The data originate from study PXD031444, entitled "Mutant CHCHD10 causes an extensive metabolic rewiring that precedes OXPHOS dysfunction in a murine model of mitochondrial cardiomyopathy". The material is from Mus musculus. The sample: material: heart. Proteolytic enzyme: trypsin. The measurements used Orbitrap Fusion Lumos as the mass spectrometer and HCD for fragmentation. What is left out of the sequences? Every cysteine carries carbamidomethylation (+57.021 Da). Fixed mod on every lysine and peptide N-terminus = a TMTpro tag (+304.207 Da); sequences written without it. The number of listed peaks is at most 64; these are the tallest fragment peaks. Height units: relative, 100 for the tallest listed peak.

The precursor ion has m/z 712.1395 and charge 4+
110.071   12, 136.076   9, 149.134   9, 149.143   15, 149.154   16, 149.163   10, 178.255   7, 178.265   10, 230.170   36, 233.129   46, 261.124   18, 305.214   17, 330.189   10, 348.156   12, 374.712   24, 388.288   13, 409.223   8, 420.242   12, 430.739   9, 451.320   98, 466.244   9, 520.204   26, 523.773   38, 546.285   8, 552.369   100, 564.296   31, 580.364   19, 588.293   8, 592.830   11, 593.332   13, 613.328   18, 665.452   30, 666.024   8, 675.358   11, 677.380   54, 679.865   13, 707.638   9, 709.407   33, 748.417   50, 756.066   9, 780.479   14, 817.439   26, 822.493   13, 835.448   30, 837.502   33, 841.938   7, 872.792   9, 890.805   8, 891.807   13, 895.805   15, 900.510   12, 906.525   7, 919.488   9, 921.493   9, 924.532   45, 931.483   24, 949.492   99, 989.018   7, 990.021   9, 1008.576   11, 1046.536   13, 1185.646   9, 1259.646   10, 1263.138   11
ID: FHRDADETKEWIEEK [99%]
Mods: only the fixed ones; Chemical formula: C109[13C]21H200N26[15N]6O38; Precursor error: +2.1 ppm; Bond coverage: 8 of 14; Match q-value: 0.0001; From protein: Spectrin alpha chain, non-erythrocytic 1 (Sptan1, P16546); Protein positions: 1238-1252; Observed mass: 2844.529 Da; Order not fixed by the main ion series: F1-D4, A5-D6, T8-E10
Annotated peaks: y1 (451.320), y2 (580.364), y3 (709.407), y4 (822.493), y5 (1008.576), y9^2 (900.510), b4^2 (430.739), b6 (1046.536), b6^2 (523.773), b7^2 (588.293), b10^2 (919.488), b10^3 (613.328), b11^3 (675.358), b13^3 (756.066), prec-18^4 (707.638), imm. H (110.071), cleaved tag (305.214)
Further peaks fit a co-eluting peptide: DGSLASNPYSGDLTK/3 at m/z 711.72, with y2 (552.369), b3 (564.296), y3 (665.452), b4 (677.380), b5 (748.417), y4 (780.479), b6 (835.448), y5 (837.502), y6 (924.532), b7 (949.492)